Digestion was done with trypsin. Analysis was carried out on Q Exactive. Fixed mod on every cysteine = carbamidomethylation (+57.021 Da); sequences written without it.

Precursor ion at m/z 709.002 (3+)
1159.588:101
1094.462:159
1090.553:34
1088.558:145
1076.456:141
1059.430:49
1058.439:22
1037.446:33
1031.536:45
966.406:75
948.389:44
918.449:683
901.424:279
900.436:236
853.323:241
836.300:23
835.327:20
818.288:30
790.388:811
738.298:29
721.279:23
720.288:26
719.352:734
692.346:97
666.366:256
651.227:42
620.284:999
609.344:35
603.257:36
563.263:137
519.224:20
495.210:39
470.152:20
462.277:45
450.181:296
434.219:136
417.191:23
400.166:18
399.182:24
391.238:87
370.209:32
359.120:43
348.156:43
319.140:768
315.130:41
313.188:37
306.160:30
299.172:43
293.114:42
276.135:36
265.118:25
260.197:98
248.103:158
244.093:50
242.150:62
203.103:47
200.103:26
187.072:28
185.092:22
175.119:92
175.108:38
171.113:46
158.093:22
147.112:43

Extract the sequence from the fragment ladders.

Precursor m/z 709.002, charge 3+, neutral mass 2123.984 Da.

The y ladder begins at 19.018 (water plus a proton) and is read from the C-terminus:
y1 175.119: +156.101 = R
y2 306.160: +131.041 = M
y3 434.219: +128.059 = Q
y4 563.263: +129.044 = E
y5 620.284: +57.021 = G
y6 719.352: +99.068 = V
y7 790.388: +71.036 = A
y8 918.449: +128.061 = Q
y9 1031.536: +113.087 = L/I
y10 1088.558: +57.022 = G
y11 1159.588: +71.030 = A
Going from the last y ion to the whole peptide (MH+): 965.40 = a gap (residues unknown)

The b ions, taken from the N-terminus, build up from a proton (1.007):
b2 203.103: +202.096 = maybe A + M, or T + T; order not shown
b4 495.210: +292.107 = maybe E + Y; order not shown
b6 738.298: +243.088 = maybe D + Q, or E + N, or G + W; order not shown
b7 853.323: +115.025 = D
b8 966.406: +113.083 = L/I
b9 1037.446: +71.040 = A
b10 1094.462: +57.016 = G

So far the sequence reads [202.096 Da][292.107 Da][243.088 Da]DLAGLQAVGEQMR, with masses in place of the unread parts. L stands for leucine or isoleucine, which have the same mass.

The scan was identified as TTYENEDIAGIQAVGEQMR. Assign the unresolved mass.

TT weighs 202.095, for the gap of 202.096.
YE weighs 292.106, for the gap of 292.107.
NE weighs 243.086, for the gap of 243.088.
Whole peptide: calculated 2123.979 Da, measured 2123.984.

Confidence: confident, 99%
Peak annotations: 620.284 [y5] | 790.388 [y7] | 719.352 [y6] | 918.449 [y8] | 901.424 [y8-17] | 853.323 [b7] | 900.436 [y8-18] | 1094.462 [b10] | 1088.558 [y10] | 1076.456 [b10-18] | 563.263 [y4] | 434.219 [y3] | 1159.588 [y11] | 175.119 [y1] | 966.406 [b8] | 242.150 [internal-IQ] | 244.093 [internal-EN] | 203.103 [b2] | 171.113 [internal-GI] | 1031.536 [y9] | 948.389 [b8-18] | 299.172 [internal-GIQ] | 359.120 [internal-NED] | 348.156 [b3-18] | 293.114 [internal-YE] | 315.130 [internal-GEQ] | 495.210 [b4] | 175.108 [a2] | 313.188 [internal-IQA] | 603.257 [y5-17] | 1037.446 [b9] | 370.209 [internal-AGIQ] | 306.160 [y2] | 738.298 [b6] | 187.072 [internal-GE] | 200.103 [internal-QA] | 720.288 [b6-18] | 265.118 [internal-TY] | 836.300 [b7-17] | 417.191 [y3-17] | 158.093 [y1-17] | 185.092 [b2-18]